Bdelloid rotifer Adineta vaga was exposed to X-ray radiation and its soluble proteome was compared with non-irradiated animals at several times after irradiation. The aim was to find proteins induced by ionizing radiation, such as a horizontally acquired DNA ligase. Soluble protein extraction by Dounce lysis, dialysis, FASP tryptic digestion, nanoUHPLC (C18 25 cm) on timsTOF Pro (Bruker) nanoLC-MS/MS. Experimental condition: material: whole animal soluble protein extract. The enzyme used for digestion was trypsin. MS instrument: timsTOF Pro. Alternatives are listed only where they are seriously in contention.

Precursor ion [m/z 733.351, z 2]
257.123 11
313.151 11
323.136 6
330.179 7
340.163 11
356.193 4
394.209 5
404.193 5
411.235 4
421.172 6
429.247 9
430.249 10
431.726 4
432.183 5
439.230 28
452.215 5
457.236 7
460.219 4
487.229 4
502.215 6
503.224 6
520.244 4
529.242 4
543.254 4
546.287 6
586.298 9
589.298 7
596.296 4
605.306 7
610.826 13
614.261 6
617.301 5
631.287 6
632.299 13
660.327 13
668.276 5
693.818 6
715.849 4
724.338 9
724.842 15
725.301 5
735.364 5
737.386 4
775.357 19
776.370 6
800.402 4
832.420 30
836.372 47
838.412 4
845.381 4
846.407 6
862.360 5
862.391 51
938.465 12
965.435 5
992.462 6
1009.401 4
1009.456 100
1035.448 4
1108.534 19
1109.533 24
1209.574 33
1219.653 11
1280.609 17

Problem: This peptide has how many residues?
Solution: 15 amino acid residues.

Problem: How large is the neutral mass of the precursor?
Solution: Result 1464.687 Da; calc: (m/z − 1.00728) × 2.

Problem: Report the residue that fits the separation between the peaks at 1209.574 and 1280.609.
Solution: The residue mass of alanine (A) is 71.037, which matches the gap of 71.035.

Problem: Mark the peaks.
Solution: 257.123: b3, 340.163: b4-H2O, 429.247: a5, 439.230: b5-H2O, 457.236: b5, 546.287: y6, 586.298: b6-H2O, 596.296: y12-H2O++, 632.299: y13-NH3++, 660.327: y7, 724.338: precursor-H2O++, 724.842: precursor-NH3++, 775.357: y8, 862.391: y9, 1009.456: y10, 1108.534: y11, 1109.533: y11 13C, 1209.574: y12, 1280.609: y13

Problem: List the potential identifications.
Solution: GQATVFSDNGADGVK (prob. 99%)

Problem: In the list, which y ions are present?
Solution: y6, y7, y8, y9, y10, y11, y12 and y13.

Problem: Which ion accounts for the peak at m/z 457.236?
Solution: The m/z 457.236 peak is b5, meaning the first 5 residues (GQATV), charge 1+.